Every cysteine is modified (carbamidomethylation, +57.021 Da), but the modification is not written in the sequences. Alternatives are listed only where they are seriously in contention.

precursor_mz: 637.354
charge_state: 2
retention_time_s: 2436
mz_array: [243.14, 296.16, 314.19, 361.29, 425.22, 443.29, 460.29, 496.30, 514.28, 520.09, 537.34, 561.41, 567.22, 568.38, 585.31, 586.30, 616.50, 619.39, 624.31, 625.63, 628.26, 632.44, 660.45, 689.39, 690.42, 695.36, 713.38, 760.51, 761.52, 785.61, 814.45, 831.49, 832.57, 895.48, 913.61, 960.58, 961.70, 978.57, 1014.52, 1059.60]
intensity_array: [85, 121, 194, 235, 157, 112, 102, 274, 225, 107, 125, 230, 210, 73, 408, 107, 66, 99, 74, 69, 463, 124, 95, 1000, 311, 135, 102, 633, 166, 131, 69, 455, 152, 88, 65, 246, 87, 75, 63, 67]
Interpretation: EALEAAGATVTLK (0.99)
Molecular formula: C55H96N14O20 | Calculated monoisotopic mass: 1272.6925 Da | From protein: Large ribosomal subunit protein bL12 (rplL, U1F873) | Position in protein: 119-131 | Order not shown by the fragments: E1-A2, L12-K13
Marked peaks:
243.14,y2-NH3
296.16,b3-H2O
314.19,b3
361.29,y3
425.22,b4-H2O
443.29,b4
460.29,y4
496.30,b5-H2O
514.28,b5
537.34,y11++
561.41,y5
567.22,b6-H2O
568.38,b6-H2O M+1
585.31,b6
586.30,b6 M+1
624.31,b7-H2O
628.26,precursor-H2O++
632.44,y6
689.39,y7
690.42,y7 M+1
695.36,b8-H2O
713.38,b8
760.51,y8
761.52,y8 M+1
814.45,b9
831.49,y9
832.57,y9 M+1
895.48,b10-H2O
913.61,b10
960.58,y10
961.70,y10 M+1
1014.52,b11

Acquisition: Sample: Cutibacterium granulosum DSM 20700. Digestion enzyme: trypsin. Acquisition details: instrument Orbitrap Fusion Lumos, fragmentation CID. Fragment masses are of low resolution, good to about 0.5 m/z.